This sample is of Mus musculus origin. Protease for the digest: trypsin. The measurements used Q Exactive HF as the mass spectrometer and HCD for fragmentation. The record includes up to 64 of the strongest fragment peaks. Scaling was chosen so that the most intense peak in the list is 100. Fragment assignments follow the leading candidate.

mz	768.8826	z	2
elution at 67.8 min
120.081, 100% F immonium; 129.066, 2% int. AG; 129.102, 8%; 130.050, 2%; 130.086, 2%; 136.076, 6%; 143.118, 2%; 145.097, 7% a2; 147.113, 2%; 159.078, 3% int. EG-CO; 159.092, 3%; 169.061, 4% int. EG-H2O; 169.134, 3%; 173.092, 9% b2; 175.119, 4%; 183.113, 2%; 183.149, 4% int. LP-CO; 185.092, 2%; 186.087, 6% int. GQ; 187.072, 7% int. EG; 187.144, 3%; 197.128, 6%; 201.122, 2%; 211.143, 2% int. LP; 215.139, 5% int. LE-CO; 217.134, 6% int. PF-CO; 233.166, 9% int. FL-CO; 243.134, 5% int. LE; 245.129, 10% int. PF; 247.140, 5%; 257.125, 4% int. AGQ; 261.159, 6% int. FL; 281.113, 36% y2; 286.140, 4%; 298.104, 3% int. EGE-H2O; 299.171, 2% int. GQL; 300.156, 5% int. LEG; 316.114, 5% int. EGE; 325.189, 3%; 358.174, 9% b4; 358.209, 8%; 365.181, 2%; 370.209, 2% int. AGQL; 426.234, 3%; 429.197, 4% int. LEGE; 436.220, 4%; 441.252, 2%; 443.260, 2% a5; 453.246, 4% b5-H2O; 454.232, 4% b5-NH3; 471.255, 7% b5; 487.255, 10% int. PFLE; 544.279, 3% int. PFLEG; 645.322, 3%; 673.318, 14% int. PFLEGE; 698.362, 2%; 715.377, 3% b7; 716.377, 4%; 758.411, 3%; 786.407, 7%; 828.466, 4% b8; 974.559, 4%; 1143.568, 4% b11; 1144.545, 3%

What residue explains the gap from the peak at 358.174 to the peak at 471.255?
The two peaks differ by 113.081; this matches leucine or isoleucine (L/I), residue mass 113.084.

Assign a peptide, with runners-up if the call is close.
#1 TAGQLPFLEGEIFD, probability 0.99